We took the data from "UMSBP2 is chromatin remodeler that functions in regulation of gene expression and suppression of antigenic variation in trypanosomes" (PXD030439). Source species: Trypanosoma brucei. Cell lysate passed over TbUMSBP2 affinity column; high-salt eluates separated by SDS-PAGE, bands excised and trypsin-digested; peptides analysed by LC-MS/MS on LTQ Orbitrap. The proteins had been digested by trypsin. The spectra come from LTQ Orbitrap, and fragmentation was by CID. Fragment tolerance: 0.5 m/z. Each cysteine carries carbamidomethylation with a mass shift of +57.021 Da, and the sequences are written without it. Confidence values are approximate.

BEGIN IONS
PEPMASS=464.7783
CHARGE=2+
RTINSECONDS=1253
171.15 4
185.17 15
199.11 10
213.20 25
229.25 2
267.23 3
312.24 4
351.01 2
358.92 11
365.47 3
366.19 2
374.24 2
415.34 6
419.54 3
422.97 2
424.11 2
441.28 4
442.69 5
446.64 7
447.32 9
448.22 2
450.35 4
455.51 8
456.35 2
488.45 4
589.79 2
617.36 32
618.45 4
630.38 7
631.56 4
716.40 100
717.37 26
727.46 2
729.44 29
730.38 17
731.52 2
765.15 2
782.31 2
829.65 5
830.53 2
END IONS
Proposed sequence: VLVENNIK
Estimated confidence: 0.99
Could also be: n/a
Mods: none
Elemental formula: C41H73N11O13
Theoretical neutral mass: 927.5389 Da
Bond coverage: 5 of 7
Protein match: Nucleosome assembly protein (TB927.1.2210, Q4GZ00)
Precursor neutral mass: 927.542 Da
Order not fixed by the main ion series: N6-K8
Ions assigned: 374.24 (y3), 488.45 (y4), 617.36 (y5), 716.40 (y6), 358.92 (y6(2+)), 829.65 (y7), 415.34 (y7(2+)), 213.20 (b2), 312.24 (b3), 441.28 (b4), 185.17 (a2), 618.45 (y5 M+1), 717.37 (y6 M+1), 830.53 (y7 M+1)